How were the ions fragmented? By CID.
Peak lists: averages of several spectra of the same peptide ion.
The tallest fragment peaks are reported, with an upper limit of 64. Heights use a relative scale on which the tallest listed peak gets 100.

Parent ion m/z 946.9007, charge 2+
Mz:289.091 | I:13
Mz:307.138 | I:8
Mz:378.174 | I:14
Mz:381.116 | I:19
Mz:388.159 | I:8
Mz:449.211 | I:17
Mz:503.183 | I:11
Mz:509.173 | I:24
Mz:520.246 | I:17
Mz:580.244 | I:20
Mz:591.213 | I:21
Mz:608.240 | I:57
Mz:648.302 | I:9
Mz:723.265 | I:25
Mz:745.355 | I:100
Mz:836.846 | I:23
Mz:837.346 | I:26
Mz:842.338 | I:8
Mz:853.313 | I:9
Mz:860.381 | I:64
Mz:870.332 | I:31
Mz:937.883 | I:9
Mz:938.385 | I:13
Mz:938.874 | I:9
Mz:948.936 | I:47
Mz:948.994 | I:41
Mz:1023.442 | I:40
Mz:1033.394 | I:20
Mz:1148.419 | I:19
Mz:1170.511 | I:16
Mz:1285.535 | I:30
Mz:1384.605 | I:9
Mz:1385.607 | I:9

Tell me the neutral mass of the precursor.
1891.787 Da, calculated as (m/z − 1.00728) × 2.

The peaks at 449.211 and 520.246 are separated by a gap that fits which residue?
The step is 71.035; alanine (A) has residue mass 71.037 and matches it.

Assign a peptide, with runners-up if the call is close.
GYC(cam)QVDFYDPGAAAAC(cam)K, near certain, 99%

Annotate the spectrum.
ion	m/z
y8	745.355
y9	860.381
b5	608.240
y10	1023.442
b7	870.332
y12	1285.535
y15++ iso1	837.346
b6	723.265
b4	509.173
y15++	836.846
b5-NH3	591.213
a5	580.244
b8	1033.394
b3	381.116
b9	1148.419
y5	520.246
y4	449.211
y11	1170.511
y3	378.174
precursor-H2O++ iso1	938.385
internal C(cam)Q	289.091
internal C(cam)QVD	503.183
precursor-H2O++	937.883
y13 iso1	1385.607
precursor-H2O++ iso2	938.874
y7	648.302
b7-NH3	853.313
y13	1384.605
internal C(cam)QV	388.159
y2	307.138
a7	842.338

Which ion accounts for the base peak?
The signal at m/z 745.355 corresponds to y8, namely the last 8 residues (PGAAAACK), charge 1+.

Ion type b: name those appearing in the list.
b3, b4, b5, b6, b7, b8 and b9.

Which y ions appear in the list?
y2, y3, y4, y5, y7, y8, y9, y10, y11, y12, y13 and y15.